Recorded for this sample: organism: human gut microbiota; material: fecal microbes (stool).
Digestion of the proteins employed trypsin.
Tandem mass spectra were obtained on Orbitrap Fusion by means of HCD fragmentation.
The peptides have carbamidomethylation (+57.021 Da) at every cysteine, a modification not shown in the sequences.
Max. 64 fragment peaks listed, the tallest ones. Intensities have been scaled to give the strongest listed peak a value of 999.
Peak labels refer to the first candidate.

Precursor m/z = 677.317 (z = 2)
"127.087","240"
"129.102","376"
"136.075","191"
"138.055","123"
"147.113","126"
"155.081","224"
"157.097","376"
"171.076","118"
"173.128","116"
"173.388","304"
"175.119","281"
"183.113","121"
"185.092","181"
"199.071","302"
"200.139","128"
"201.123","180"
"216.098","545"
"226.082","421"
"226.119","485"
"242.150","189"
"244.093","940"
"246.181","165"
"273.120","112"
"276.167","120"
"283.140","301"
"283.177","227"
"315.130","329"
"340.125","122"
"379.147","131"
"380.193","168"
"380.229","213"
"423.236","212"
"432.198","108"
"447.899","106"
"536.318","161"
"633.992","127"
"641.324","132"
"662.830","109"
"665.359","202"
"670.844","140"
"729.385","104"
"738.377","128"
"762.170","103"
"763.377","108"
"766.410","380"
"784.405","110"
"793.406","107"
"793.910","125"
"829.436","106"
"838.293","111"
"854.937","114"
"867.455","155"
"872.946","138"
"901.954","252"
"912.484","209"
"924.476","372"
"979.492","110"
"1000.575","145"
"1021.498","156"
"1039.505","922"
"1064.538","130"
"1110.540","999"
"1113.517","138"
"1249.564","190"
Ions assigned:
* 175.119 = y(1)
* 216.098 = a(2)
* 226.082 = b(2)-H2O
* 244.093 = b(2)
* 276.167 = y(2)
* 315.130 = b(3)
* 423.236 = y(3)
* 536.318 = y(4)
* 665.359 = y(5)
* 766.410 = y(6)
* 867.455 = y(7)
* 924.476 = y(8)
* 1021.498 = y(9)-H2O
* 1039.505 = y(9)
* 1110.540 = y(10)
Suggested sequence: NEAS[+27.9949]GTTELFTR 0.90
Modified residues: formylation on S4; Calculated mass: 1352.6208 Da; Explained intensity: 43%; Bond coverage: 10 of 11; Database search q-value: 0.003; Precursor neutral mass: 1352.619 Da; Residues the ladder does not order: N1-E2